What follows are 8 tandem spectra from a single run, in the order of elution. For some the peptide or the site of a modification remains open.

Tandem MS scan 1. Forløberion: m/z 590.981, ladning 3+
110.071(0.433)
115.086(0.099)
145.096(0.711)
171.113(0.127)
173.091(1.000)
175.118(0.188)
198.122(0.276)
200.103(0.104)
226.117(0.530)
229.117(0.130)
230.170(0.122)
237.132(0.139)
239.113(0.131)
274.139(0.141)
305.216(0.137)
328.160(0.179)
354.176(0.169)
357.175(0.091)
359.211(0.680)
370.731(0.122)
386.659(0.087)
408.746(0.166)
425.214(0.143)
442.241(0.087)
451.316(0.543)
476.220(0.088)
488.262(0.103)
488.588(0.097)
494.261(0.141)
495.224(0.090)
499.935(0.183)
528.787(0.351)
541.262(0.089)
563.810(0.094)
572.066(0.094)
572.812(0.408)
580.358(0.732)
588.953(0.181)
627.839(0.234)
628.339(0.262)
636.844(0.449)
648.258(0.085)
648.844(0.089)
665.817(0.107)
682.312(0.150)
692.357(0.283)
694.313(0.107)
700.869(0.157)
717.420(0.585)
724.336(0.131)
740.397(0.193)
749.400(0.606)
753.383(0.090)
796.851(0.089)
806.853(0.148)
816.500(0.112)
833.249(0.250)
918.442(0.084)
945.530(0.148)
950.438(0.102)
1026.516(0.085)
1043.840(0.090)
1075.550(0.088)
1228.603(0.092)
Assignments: [(451.316, "y1 +K(tmtpro)"), (580.358, "y2 +E"), (717.420, "y3 +H"), (359.211, "y3^2"), (408.746, "y4^2 +V"), (945.530, "y5 +E"), (572.812, "y7^2 +AQ"), (636.844, "y8^2 +Q"), (700.869, "y9^2 +Q"), (749.400, "y10^2 +P"), (499.935, "y10^3"), (173.091, "b2 +TA"), (274.139, "b3 +T"), (528.787, "y6-NH3^2"), (563.810, "y7-H2O^2"), (627.839, "y8-H2O^2"), (628.339, "y8-NH3^2"), (692.357, "y9-NH3^2"), (740.397, "y10-H2O^2"), (145.096, "a2"), (198.122, "internal PQ-CO"), (200.103, "internal QA"), (226.117, "internal PQ"), (229.117, "internal EV"), (237.132, "internal VH"), (328.160, "internal QQA"), (354.176, "internal PQQ"), (357.175, "internal QEV"), (425.214, "internal PQQA"), (682.312, "internal PQQAQE"), (110.071, "Imm-H")]
Likeliest peptide: TATPQQAQEVHEK(tmtpro)
ID confidence: very high
Competing matches: none
Chemical formula: C69[13C]7H124N20[15N]2O26
Share of listed intensity explained: 73%
Bond coverage: 10 of 12

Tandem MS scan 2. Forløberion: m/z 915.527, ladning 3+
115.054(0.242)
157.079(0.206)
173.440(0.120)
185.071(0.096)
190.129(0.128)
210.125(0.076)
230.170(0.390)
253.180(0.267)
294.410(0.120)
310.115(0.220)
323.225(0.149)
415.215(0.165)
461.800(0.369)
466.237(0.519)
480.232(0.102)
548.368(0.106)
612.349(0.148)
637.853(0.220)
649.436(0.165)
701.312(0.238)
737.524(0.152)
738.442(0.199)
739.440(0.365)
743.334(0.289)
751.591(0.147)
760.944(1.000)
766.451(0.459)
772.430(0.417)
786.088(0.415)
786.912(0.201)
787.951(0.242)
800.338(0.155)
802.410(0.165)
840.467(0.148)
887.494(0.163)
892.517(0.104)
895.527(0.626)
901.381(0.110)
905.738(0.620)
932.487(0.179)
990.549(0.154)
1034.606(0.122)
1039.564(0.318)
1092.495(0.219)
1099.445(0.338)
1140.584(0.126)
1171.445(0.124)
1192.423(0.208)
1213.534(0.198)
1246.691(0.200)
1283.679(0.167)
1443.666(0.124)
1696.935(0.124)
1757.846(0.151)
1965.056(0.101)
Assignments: [(548.368, "y2 +PK(tmtpro)"), (892.517, "y5 +ENT"), (1039.564, "y6 +F"), (612.349, "y8^2 +AL"), (737.524, "b1 +(tmtpro)-K(tmtpro)"), (461.800, "b3^2 +GQ"), (760.944, "b8^2"), (787.951, "b9-NH3^2")]
Likeliest peptide: (tmtpro)-K(tmtpro)GQQQN(deam)RAALFENTPK(tmtpro) via the M+1 peak
ID confidence: very low
Competing matches: (tmtpro)-K(tmtpro)GQQ(deam)QNRAALFENTPK(tmtpro) via the M+1 peak (very low); (tmtpro)-K(tmtpro)GQQQ(deam)NRAALFENTPK(tmtpro) via the M+1 peak (very low)

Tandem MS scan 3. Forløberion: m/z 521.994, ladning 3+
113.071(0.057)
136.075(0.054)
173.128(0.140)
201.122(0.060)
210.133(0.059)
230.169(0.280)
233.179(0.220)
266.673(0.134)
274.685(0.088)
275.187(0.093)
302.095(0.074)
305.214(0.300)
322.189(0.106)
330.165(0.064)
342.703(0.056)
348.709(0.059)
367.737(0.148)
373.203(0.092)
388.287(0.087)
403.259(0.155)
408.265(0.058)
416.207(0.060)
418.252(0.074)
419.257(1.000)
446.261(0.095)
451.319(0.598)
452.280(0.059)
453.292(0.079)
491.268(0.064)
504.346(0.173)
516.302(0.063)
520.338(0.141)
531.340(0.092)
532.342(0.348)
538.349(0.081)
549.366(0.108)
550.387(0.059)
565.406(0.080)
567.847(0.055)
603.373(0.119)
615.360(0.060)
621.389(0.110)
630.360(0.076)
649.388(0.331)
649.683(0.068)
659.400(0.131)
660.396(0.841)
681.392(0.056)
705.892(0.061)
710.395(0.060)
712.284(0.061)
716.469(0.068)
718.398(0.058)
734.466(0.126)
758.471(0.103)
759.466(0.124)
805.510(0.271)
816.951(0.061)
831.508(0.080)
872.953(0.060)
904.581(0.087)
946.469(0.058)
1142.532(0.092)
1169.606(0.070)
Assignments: [(451.319, "y1 +K(tmtpro)"), (520.338, "y2 +S(-h2o)"), (621.389, "y3 +T"), (734.466, "y4 +L"), (367.737, "y4^2"), (805.510, "y5 +A"), (403.259, "y5^2"), (904.581, "y6 +V"), (419.257, "b1 +(tmtpro)-N"), (532.342, "b2 +L"), (660.396, "b3 +Q"), (759.466, "b4 +V"), (603.373, "y3-H2O"), (716.469, "y4-H2O"), (504.346, "a2"), (305.214, "cleaved tag")]
Likeliest peptide: (tmtpro)-NLQVALTS(-h2o)K(tmtpro)
ID confidence: low
Competing matches: (tmtpro)-NLQVALT(-h2o)SK(tmtpro) (low)

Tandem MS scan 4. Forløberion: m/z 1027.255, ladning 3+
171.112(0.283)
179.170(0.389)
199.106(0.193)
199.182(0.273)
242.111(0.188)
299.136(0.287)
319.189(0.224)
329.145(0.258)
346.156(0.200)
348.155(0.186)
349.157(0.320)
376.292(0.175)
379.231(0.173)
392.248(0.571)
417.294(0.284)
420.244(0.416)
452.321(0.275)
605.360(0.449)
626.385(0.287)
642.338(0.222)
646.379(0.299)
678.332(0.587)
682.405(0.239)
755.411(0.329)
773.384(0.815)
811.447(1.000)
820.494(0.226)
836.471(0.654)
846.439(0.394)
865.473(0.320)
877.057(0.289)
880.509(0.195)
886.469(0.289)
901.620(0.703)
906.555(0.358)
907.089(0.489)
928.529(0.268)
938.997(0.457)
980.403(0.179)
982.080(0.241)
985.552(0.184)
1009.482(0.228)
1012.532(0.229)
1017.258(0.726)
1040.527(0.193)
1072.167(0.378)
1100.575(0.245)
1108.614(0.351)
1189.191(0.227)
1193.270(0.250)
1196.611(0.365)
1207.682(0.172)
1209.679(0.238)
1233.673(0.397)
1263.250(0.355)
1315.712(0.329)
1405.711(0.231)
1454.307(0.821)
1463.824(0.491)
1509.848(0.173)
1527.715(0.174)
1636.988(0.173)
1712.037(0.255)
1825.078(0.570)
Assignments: [(682.405, "y4"), (811.447, "y5 +E"), (1207.682, "y9"), (820.494, "y10^2 +K(tmtpro)"), (1263.250, "y18^2"), (392.248, "b1 +(tmtpro)-S"), (642.338, "b3 +YS"), (773.384, "b4 +M"), (886.469, "b5 +I"), (985.552, "b6 +V"), (1100.575, "b7 +N(deam)"), (982.080, "y13-NH3^2"), (1196.611, "b8-H2O"), (928.529, "b11-NH3^2"), (329.145, "internal VN(deam)N")]
Likeliest peptide: (tmtpro)-SYSMIVN(deam)NLLK(tmtpro)PISVEGSSK(tmtpro)
ID confidence: high
Competing matches: (tmtpro)-SYSMIVNN(deam)LLK(tmtpro)PISVEGSSK(tmtpro) (very low)
Chemical formula: C119[13C]21H234N26[15N]6O41S
Share of listed intensity explained: 25%
Bond coverage: 11 of 19

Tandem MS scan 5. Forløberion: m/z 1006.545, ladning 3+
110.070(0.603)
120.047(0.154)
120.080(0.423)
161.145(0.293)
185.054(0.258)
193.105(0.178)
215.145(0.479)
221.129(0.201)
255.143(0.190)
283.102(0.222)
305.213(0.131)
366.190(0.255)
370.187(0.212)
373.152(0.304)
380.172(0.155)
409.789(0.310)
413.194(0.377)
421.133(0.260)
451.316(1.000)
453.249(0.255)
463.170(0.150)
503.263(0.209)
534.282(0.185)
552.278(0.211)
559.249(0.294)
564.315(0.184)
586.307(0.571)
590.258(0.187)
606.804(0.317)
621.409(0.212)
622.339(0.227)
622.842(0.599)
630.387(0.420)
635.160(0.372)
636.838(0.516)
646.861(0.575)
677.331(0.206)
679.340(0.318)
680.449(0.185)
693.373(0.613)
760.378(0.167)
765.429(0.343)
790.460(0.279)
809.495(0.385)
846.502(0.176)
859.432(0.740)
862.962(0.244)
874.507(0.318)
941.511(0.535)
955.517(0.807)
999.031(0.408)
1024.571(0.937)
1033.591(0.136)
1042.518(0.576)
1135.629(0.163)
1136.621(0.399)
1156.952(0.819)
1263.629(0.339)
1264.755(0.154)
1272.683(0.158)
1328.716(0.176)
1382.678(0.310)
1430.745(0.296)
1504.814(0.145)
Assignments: [(451.316, "y1 +K(tmtpro)"), (809.495, "y5"), (1264.755, "y10"), (941.511, "y15^2"), (874.507, "b6"), (1135.629, "b8 +FN"), (1272.683, "b9 +H"), (636.838, "b9^2"), (693.373, "b10^2 +L"), (846.502, "a6"), (110.070, "Imm-H"), (120.080, "Imm-F")]
Likeliest peptide: (tmtpro)-NGVGLEFNHLFGYGVLDAGAMVK(tmtpro) via the M+1 peak
ID confidence: very low
Competing matches: (tmtpro)-GESC(cam)SLC(cam)SK(tmtpro)EEK(tmtpro)C(cam)VK(tmtpro) (very low)

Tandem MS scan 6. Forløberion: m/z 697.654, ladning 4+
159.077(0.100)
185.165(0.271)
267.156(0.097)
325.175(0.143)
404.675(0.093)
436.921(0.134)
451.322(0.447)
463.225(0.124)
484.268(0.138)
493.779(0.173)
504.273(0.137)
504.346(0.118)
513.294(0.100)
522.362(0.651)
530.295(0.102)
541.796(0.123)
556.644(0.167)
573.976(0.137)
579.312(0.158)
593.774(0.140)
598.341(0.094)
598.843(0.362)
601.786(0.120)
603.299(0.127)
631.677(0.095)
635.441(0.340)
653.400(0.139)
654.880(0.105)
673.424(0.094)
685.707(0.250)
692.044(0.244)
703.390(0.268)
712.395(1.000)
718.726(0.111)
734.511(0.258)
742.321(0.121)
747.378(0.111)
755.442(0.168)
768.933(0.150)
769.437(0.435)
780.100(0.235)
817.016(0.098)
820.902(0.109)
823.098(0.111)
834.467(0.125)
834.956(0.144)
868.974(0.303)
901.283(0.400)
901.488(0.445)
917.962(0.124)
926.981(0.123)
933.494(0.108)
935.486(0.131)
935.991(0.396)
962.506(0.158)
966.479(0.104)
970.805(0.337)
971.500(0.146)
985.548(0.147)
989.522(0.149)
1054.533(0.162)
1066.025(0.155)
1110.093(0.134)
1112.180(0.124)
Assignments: [(451.322, "y1 +K(tmtpro)"), (522.362, "y2 +A"), (635.441, "y3 +L"), (734.511, "y4 +V"), (985.548, "b6"), (541.796, "b7^2 +P"), (598.341, "b8^2 +L"), (654.880, "b9^2 +L"), (712.395, "b10^2 +D"), (768.933, "b11^2 +L"), (834.467, "b12^2 +M"), (935.486, "b14^2 +SD"), (504.346, "y2-H2O"), (484.268, "b6-H2O^2"), (703.390, "b10-H2O^2"), (868.974, "b13-H2O^2"), (926.981, "b14-NH3^2"), (962.506, "b15-NH3^2")]
Likeliest peptide: (tmtpro)-NVHTQTPLLDLMSDALVLAK(tmtpro)
ID confidence: very high
Competing matches: none
Chemical formula: C112[13C]14H213N27[15N]4O36S
Share of listed intensity explained: 37%
Bond coverage: 12 of 19
Specificity: one end was not made by the enzyme

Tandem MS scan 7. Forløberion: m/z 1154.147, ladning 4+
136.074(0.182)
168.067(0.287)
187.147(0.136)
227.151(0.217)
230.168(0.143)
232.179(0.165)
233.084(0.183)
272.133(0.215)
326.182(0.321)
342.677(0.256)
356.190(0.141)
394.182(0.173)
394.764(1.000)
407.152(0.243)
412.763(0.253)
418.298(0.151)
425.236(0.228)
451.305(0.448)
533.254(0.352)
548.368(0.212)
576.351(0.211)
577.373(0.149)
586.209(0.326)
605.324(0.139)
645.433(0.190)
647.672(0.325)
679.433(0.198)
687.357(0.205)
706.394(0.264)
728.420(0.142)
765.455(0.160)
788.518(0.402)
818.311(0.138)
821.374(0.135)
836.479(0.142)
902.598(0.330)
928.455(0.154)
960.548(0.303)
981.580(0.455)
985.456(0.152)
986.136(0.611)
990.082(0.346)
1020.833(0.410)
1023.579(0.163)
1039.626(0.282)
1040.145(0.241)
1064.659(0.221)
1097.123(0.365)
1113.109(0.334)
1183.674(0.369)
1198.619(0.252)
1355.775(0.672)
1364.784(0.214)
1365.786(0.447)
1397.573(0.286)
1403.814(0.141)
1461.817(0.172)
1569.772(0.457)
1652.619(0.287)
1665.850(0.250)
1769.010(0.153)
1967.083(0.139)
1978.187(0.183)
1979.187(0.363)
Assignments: [(548.368, "y2 +PK(tmtpro)"), (836.479, "y14^2"), (1769.010, "y15 +P"), (1979.187, "y17 +PL"), (990.082, "y17^2"), (1039.626, "y18^2 +V"), (1097.123, "y19^2 +D"), (1364.784, "y24^2"), (418.298, "b1 +(tmtpro)-L"), (788.518, "b5"), (1064.659, "b7 +LY"), (981.580, "y17-NH3^2"), (1355.775, "y24-H2O^2"), (425.236, "internal EVPV"), (136.074, "Imm-Y")]
Likeliest peptide: (tmtpro)-LASVLLYSDYGIGEVPVEPLDVPLPSTIRPASPVAGSPK(tmtpro) via the M+1 peak
ID confidence: high
Competing matches: none
Chemical formula: C200[13C]14H345N45[15N]4O62
Share of listed intensity explained: 26%
Bond coverage: 10 of 38

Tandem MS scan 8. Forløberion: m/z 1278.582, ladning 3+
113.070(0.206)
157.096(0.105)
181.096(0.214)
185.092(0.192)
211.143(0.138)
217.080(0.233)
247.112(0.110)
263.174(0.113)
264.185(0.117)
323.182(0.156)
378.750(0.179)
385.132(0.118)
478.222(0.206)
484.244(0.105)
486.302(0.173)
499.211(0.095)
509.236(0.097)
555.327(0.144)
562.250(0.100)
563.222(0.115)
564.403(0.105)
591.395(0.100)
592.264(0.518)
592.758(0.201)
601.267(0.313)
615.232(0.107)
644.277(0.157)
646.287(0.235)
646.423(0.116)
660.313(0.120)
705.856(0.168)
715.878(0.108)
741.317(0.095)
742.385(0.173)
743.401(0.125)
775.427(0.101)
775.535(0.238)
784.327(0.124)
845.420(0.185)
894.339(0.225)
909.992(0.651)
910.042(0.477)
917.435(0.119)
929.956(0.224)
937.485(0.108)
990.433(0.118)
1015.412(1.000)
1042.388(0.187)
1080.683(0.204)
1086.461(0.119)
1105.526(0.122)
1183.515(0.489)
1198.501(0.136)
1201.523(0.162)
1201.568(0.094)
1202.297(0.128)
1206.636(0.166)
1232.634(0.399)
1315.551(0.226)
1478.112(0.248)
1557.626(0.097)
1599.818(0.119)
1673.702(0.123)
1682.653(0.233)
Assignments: no assignments
Likeliest peptide: unidentified

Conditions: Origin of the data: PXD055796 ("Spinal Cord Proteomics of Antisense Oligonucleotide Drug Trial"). Sample organism: Homo sapiens. Post-mortem spinal cord tissue from C9orf72 ALS patients treated with the antisense oligonucleotide BIIB078, untreated C9orf72 ALS cases and controls was profiled by global proteomics to assess target engagement and proteome changes. Samples were TMT-multiplexed in two batches, each fractionated offline by high-pH reversed-phase chromatography. Protease: trypsin. Data were collected with HCD fragmentation on Orbitrap Astral.